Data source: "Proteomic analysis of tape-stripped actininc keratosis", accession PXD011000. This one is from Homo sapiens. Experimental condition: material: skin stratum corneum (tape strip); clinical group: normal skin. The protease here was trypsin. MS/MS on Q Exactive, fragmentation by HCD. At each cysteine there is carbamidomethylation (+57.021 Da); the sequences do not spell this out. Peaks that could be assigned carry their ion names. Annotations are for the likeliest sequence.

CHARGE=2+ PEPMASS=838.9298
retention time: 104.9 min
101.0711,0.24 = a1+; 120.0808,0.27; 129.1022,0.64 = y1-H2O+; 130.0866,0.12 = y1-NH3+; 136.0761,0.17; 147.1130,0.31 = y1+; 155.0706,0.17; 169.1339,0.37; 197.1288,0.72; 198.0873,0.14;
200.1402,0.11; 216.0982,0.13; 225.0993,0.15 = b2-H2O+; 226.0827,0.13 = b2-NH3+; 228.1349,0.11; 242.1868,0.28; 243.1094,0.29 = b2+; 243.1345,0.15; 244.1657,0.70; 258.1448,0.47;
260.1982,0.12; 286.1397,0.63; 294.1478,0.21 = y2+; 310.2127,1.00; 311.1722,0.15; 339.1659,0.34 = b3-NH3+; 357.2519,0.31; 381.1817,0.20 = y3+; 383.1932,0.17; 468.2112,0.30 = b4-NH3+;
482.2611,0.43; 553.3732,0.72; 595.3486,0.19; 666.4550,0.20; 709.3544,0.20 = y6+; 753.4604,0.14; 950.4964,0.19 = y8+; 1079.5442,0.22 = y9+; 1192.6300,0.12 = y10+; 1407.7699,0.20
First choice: QNLEIELQSQLSM(ox)K (almost certain, 99%)
Modified residues: oxidation on M13; Chemical formula: C70H121N19O26S; Precursor error: -0.0 ppm; Matched intensity: 31%; Cleavages seen: 8 of 13; Organism: Homo sapiens; Precursor neutral mass: 1675.845 Da; Specificity: one end was not made by the enzyme; Order taken from the database: Q1-N2, L3-E4, L7-Q8, S9-L11